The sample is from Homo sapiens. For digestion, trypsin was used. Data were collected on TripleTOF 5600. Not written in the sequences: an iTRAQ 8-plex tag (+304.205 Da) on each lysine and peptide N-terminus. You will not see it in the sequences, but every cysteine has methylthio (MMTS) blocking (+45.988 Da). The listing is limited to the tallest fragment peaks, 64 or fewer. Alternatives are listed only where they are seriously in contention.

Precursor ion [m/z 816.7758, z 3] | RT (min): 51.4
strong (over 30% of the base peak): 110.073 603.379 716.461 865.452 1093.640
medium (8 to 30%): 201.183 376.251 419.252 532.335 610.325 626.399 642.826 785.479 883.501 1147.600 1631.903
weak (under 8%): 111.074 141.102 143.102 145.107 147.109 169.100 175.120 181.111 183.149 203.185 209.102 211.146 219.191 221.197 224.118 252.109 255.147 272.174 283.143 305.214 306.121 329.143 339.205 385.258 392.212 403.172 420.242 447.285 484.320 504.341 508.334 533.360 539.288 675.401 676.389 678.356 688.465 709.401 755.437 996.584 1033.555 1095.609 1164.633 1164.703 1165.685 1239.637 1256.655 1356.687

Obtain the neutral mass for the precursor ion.
2447.306 Da, which is the difference m/z − 1.00728 multiplied by 3.

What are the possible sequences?
NLALCPANHAPLQEAAVIPR
Est. probability: 0.99

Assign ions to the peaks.
1093.640,y10
110.073,immonium H
865.452,b5
603.379,b3
716.461,b4
1147.600,b8
419.252,b1
532.335,b2
626.399,y6
642.826,b9^2
610.325,internal-PLQEAA
883.501,y8
504.341,a2
755.437,y7
1033.555,b7
255.147,y2-17
339.205,internal-PLQ
272.174,y2
209.102,internal-HA
183.149,internal-PL-28
996.584,y9
211.146,internal-PL
385.258,y3
305.214,whole tag
678.356,b10^2
175.120,y1
688.465,a4
484.320,y4
252.109,internal-NH
329.143,internal-QEA

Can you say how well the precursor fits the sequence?
Calculated m/z 816.7767 implies an error of -1.2 ppm.